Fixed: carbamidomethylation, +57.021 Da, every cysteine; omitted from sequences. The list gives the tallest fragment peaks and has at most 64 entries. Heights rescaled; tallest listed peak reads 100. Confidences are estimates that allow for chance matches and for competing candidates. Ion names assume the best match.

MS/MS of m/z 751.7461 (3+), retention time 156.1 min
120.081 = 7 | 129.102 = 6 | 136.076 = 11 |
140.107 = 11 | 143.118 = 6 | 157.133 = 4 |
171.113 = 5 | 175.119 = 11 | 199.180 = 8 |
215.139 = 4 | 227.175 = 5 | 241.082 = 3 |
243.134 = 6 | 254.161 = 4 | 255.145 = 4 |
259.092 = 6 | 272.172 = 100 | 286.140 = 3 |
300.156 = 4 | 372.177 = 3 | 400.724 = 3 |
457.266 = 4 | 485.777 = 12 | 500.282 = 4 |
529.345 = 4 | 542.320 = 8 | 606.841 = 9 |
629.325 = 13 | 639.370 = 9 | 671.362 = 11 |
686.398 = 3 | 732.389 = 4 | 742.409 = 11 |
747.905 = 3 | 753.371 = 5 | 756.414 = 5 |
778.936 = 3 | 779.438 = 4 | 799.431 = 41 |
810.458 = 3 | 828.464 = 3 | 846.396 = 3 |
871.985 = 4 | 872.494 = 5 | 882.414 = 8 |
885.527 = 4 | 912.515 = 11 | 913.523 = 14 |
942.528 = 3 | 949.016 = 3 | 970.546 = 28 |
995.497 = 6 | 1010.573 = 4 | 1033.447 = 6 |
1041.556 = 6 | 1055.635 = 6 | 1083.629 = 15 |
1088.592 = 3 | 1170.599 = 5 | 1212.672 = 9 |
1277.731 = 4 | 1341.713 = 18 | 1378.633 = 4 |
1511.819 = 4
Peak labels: y1 (175.119), y2 (272.172), y4 (500.282), y5 (629.325), y6 (742.409), y7 (799.431), y8 (912.515), y9 (1041.556), y10 (1170.599), b2 (254.161), b5 (686.398), b6^2 (400.724), b7 (913.523), b7^2 (457.266), b8 (970.546), b8^2 (485.777), b9 (1083.629), b9^2 (542.320), b10 (1212.672), b10^2 (606.841), b11 (1341.713), b11^2 (671.362), b13 (1511.819), b13^2 (756.414), y2-NH3 (255.145), b13-NH3^2 (747.905), a7 (885.527), a9 (1055.635), internal-LG-CO (143.118), internal-LG (171.113), internal-LE-CO (215.139), internal-EE-H2O (241.082), internal-LE (243.134), internal-EE (259.092), internal-GLE (300.156), internal-LEE (372.177), Imm-F (120.081)
First choice: RPFTK(prop)NLGLEELGIELDPR
Chance of being right: 80%
Could also be: other (confidence 20%)
Precursor neutral mass: 2252.216 Da

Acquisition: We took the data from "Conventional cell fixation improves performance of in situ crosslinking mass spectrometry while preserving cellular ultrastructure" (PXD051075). Species listed for the study: Escherichia coli and Homo sapiens. Recorded for this sample: strain: A549; material: cells; treatment: 4% formaldehyde fixation; dose: 1 mM labeling reagent; time: 30 min labeling; medium: Ham's F-12K with 10% FBS. The protease used was trypsin. For these measurements the instrument was Orbitrap Eclipse and fragmentation was done by HCD.